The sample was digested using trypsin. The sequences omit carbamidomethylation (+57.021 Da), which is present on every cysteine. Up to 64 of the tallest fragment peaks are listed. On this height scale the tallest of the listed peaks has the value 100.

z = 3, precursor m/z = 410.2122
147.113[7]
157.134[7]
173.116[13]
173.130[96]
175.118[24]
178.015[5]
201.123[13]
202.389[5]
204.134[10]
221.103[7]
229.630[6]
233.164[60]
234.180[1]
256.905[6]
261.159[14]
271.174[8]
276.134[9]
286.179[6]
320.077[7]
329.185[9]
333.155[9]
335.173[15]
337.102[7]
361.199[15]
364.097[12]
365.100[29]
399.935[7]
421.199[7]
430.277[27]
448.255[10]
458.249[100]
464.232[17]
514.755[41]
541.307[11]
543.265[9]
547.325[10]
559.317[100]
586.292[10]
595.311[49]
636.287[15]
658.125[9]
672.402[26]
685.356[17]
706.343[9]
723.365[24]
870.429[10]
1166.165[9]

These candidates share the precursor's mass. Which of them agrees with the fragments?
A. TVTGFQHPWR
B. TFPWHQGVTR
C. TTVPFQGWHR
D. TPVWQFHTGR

Option A: TVTGFQHPWR.

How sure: 0.99
Matched peaks: 173.13 a2 | 175.12 y1 | 201.12 b2 | 229.63 y3(2+) | 276.13 internal FQ | 333.16 internal GFQ | 361.20 y2 | 421.20 internal HPW | 458.25 y3 | 464.23 y7(2+) | 514.76 y8(2+) | 595.31 y4 | 706.34 y5-NH3 | 723.37 y5 | 870.43 y6